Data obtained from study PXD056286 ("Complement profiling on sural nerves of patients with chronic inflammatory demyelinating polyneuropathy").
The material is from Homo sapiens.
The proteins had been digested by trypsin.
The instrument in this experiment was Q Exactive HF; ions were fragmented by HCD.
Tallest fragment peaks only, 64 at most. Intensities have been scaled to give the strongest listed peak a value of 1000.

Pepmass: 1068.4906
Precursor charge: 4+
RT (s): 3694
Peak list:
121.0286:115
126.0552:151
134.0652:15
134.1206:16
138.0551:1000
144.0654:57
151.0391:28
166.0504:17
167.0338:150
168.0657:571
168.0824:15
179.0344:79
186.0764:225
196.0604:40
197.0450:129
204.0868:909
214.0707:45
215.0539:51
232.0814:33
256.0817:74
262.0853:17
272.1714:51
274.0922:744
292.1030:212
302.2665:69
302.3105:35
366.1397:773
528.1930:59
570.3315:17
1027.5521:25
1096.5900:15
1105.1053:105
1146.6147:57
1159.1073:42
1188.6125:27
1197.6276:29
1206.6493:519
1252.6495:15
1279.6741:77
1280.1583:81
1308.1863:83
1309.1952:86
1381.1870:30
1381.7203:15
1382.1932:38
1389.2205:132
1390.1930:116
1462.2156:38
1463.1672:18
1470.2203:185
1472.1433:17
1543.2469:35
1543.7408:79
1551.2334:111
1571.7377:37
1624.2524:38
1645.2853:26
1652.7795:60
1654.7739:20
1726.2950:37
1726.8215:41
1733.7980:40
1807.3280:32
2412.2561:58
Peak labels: none
Hits: no reliable match